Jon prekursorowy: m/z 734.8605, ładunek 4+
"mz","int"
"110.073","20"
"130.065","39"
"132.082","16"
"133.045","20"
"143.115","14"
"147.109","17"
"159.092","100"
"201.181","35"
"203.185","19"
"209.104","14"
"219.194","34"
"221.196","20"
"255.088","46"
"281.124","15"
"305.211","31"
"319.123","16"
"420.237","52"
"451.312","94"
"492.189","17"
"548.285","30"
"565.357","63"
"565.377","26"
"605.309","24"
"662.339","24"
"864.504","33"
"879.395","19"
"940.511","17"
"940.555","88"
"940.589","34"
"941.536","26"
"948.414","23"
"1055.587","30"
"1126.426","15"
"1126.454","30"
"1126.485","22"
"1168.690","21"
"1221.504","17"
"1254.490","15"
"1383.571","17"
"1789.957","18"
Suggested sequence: [+304.2054]-DQGGC[+57.0215]GSC[+57.0215]WAFSTIAAVEGINK[+304.2054]
Confidence: 90%
Cleavages seen: 10 of 21
Measured neutral mass: 2935.413 Da
Stretches of unproven order: C5-G6, S7-C8, W9-A10, F11-V17, E18-I20
Matched peaks:
| m/z | ion |
|---|---|
| 159.09 | immonium W |
| 305.21 | whole tag |
| 420.24 | b(1) |
| 451.31 | y(1) |
| 548.29 | b(2) |
| 565.36 | y(2) |
| 605.31 | b(3) |
| 662.34 | b(4) |
| 864.50 | y(5) |
| 879.40 | b(6) |
| 948.41 | b(7)-H2O |
| 1126.45 | b(8) |
| 1383.57 | b(10) |

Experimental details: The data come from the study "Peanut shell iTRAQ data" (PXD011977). Taxon: Arachis hypogaea. Enzyme: trypsin. Spectrometer: TripleTOF 5600.